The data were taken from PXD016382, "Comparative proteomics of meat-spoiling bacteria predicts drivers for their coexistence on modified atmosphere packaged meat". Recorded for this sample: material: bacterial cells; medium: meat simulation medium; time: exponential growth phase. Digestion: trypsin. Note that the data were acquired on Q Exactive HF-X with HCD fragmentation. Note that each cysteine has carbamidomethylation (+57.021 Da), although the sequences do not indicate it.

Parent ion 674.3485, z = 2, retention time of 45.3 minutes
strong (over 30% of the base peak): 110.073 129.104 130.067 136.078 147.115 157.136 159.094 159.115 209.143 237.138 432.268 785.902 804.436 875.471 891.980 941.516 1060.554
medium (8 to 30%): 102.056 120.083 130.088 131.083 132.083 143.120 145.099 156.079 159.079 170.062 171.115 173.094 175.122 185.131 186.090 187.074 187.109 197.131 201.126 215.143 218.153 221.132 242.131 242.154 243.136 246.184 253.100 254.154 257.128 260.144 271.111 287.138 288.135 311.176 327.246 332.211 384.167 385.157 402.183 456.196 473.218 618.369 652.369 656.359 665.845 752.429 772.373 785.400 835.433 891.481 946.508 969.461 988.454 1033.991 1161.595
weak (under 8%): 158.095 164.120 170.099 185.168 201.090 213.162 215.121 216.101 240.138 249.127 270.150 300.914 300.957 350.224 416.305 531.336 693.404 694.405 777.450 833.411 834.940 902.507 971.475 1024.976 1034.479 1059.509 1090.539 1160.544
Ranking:
1. WTNAAGESVWVK | high
Mods: none; Molecular formula: C62H90N16O18; Monoisotopic mass: 1346.6619 Da; Explained intensity: 31%; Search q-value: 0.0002; Protein: Catalase (RAK27_11075, A0AAW9JRT4); Position in protein: 207-218; Taxon: Carnobacterium maltaromaticum; Residues whose order the peaks leave open: G6-E7
Assignments:
immonium E	102.056
y1-H2O	129.104
y1-NH3	130.088
y1	147.115
immonium W	159.094
y2	246.184
internal-NAA	257.128
a2	260.144
internal-TNA	287.138
b2	288.135
b3-H2O	384.167
b3-NH3	385.157
b3	402.183
y3	432.268
b4-NH3	456.196
b4	473.218
y4	531.336
y5	618.369
y7	804.436
y8	875.471
y9	946.508
y10	1060.554
y11	1161.595